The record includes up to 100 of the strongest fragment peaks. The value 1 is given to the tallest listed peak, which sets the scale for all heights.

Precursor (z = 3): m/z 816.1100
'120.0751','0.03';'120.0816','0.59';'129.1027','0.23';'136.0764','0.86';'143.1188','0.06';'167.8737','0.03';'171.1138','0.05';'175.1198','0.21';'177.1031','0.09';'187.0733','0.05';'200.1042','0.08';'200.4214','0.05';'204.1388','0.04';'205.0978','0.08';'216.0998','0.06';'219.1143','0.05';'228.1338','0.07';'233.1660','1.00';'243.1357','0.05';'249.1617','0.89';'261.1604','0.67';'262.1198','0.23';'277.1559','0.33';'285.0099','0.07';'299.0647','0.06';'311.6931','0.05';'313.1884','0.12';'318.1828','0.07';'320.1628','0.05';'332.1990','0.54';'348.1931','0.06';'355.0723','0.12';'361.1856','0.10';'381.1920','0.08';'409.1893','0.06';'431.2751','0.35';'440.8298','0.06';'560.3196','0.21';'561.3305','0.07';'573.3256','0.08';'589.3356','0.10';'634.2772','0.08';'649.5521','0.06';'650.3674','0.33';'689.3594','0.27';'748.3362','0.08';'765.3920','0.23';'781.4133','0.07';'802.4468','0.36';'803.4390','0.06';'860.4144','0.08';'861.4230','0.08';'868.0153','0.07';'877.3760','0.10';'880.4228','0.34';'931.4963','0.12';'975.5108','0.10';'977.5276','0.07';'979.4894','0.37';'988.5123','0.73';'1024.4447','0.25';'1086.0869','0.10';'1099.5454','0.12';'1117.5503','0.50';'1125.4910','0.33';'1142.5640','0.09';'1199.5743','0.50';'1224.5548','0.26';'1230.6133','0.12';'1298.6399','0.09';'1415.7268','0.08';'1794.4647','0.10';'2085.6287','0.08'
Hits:
* YIAQLKSQVNALEGELEEQRK, 0.99
Mods: none | Precursor error: +8.9 ppm | Explained intensity: 39% | Backbone bonds with an ion: 13 of 20
Peak annotations:
a2	249.1617
Y immonium	136.0764
y8	988.5123
y9	1117.5503
y6	802.4468
y3	431.2751
b2	277.1559
y5	689.3594
y1-H2O	129.1027
y4	560.3196
y10	1230.6133
int(IAQ)	313.1884
y7	931.4963
y9-H2O	1099.5454
b5	589.3356
b10^2	573.3256
y12	1415.7268
y17-NH3^2	977.5276
b3	348.1931

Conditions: The sample under study is from Homo sapiens. The peptides come from proteins digested with trypsin. Fragmentation was carried out by HCD.